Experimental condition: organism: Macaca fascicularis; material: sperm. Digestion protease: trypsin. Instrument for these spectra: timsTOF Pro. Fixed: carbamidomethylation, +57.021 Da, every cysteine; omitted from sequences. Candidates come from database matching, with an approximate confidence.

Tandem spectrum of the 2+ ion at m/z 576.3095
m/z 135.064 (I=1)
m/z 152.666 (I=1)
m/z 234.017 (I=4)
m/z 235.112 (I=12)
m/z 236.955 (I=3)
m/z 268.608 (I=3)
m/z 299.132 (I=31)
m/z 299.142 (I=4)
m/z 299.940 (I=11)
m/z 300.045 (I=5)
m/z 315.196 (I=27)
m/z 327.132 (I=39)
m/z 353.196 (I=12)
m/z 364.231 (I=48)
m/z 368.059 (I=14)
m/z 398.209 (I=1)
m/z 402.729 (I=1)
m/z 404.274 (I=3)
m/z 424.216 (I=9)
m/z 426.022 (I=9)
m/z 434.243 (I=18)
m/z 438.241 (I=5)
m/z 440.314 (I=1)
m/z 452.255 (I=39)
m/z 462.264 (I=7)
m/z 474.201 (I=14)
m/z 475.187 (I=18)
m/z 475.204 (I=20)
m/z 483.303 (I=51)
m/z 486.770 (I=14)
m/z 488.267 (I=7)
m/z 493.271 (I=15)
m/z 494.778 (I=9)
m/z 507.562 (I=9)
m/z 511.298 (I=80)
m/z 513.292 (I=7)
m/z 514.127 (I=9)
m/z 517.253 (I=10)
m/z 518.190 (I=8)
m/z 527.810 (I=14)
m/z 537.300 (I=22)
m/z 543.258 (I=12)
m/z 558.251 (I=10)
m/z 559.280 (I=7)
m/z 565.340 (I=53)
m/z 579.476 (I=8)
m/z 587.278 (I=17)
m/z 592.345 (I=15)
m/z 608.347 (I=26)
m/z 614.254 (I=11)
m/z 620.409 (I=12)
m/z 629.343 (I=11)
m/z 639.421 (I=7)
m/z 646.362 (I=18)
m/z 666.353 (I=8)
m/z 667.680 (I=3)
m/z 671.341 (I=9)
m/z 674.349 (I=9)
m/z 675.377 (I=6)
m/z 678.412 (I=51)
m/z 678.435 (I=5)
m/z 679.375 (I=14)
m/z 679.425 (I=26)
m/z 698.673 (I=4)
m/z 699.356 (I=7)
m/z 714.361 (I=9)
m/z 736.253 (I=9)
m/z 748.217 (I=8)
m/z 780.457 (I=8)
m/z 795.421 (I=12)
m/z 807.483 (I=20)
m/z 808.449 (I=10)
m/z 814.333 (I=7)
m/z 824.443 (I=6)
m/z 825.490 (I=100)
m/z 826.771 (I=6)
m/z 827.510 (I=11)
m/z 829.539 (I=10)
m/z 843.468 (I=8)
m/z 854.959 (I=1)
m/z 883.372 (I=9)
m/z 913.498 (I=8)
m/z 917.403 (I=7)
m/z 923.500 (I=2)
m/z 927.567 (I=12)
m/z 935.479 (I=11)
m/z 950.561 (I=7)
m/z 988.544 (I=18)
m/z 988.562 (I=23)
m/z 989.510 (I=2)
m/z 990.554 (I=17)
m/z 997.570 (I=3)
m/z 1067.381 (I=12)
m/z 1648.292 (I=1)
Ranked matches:
1. YYFLLHPAK [99%]
Mods: none
Elemental formula: C59H82N12O12
Calculated mass: 1150.6175 Da
Precursor error: -11.3 ppm
Bonds covered: 6 of 8
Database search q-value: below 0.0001
Precursor neutral mass: 1150.604 Da
Residues the ladder does not order: P7-K9
Peak assignments: 299.14 (a2), 315.20 (y3), 327.13 (b2), 364.23 (internal-LLH), 424.22 (internal-YFL), 452.26 (y4), 474.20 (b3), 494.78 (y8^2+), 511.30 (internal-FLLH), 537.30 (internal-YFLL), 565.34 (y5), 587.28 (b4), 678.44 (y6), 808.45 (y7-NH3), 825.49 (y7), 988.56 (y8)